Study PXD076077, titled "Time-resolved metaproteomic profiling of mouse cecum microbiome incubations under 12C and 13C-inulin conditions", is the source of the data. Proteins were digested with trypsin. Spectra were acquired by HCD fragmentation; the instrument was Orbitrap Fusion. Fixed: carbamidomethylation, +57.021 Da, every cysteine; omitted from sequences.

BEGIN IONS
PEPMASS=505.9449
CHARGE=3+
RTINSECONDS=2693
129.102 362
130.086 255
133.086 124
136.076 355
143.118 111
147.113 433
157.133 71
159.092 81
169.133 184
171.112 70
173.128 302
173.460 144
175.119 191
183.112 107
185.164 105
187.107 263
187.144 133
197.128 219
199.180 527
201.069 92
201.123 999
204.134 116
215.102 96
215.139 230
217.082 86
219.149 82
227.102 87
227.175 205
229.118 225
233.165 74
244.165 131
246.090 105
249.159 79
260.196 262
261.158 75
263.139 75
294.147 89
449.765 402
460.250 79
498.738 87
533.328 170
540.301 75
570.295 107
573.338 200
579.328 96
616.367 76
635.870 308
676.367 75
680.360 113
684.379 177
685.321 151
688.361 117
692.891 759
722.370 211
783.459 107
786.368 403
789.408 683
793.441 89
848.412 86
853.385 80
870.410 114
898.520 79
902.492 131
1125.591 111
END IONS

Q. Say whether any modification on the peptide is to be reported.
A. The answer is no.

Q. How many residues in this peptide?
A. Residue count: 13.

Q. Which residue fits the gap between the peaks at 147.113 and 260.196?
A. The gap is 113.083, which matches leucine or isoleucine (L/I), residue mass 113.084.

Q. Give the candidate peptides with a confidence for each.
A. MNLRPEEISSVIK (prob. 0.99)

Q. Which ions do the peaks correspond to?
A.
y12++ 692.891
y1+ 147.113
y1-H2O+ 129.102
y11++ 635.870
y2+ 260.196
y1-NH3+ 130.086
y4-NH3++ 215.139
y12-NH3++ 684.379
y5+ 533.328
b7+ 870.410
b2+ 246.090
y10++ 579.328
b7-NH3+ 853.385